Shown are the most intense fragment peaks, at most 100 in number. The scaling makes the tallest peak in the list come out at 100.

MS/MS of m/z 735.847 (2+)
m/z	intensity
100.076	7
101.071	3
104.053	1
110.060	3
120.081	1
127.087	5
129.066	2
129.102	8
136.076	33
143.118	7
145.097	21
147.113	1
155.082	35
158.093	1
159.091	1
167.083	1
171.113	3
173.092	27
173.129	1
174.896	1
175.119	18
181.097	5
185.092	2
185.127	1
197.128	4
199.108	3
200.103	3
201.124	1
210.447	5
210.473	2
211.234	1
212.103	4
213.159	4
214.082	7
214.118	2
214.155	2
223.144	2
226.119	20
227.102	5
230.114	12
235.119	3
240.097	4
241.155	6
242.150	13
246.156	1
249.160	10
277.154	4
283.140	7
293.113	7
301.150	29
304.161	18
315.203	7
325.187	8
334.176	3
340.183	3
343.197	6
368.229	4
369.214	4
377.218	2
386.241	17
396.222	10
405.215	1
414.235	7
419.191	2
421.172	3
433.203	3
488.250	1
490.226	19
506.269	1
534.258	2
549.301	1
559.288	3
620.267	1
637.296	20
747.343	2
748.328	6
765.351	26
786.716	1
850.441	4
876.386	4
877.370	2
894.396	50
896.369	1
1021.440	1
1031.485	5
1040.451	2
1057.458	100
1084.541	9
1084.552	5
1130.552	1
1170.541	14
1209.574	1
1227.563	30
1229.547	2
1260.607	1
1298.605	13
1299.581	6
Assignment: ATAGLYEQFGEER
Confidence: 99%
Modified residues: none
Elemental formula: C64H95N17O23
Calculated mass: 1469.6787 Da
Cleavages seen: 11 of 12
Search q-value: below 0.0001
Source protein: 2-oxoisovalerate dehydrogenase subunit beta (bfmBAB, P37941)
Measured neutral mass: 1469.679 Da
Stretches of unproven order: A1-T2
Peaks accounted for:
* 101.071 = imm Q
* 120.081 = imm F
* 129.066 = internal-AG
* 136.076 = imm Y
* 143.118 = internal-GL-CO
* 145.097 = a2+
* 155.082 = b2-H2O+
* 158.093 = y1-NH3+
* 171.113 = internal-GL
* 173.092 = b2+
* 175.119 = y1+
* 212.103 = internal-TAG-H2O
* 226.119 = b3-H2O+
* 230.114 = internal-TAG
* 242.150 = internal-AGL
* 249.160 = internal-LY-CO
* 277.154 = internal-LY
* 283.140 = b4-H2O+
* 293.113 = internal-YE
* 301.150 = b4+
* 304.161 = y2+
* 334.176 = internal-GLY
* 343.197 = internal-TAGL
* 386.241 = a5+
* 396.222 = b5-H2O+
* 405.215 = internal-AGLY
* 414.235 = b5+
* 421.172 = internal-YEQ
* 433.203 = y3+
* 490.226 = y4+
* 534.258 = internal-LYEQ
* 559.288 = b6-H2O+
* 620.267 = y5-NH3+
* 637.296 = y5+
* 747.343 = y6-H2O+
* 748.328 = y6-NH3+
* 765.351 = y6+
* 876.386 = y7-H2O+
* 877.370 = y7-NH3+
* 894.396 = y7+
* 1057.458 = y8+
* 1170.541 = y9+
* 1227.563 = y10+
* 1298.605 = y11+

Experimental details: The sample is from Bacillus subtilis subsp. subtilis str. 168. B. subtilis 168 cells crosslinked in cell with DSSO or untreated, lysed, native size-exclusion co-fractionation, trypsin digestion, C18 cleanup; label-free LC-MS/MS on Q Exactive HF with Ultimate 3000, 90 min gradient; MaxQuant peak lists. Conditions of this sample: strain: 168. The sample was digested using trypsin.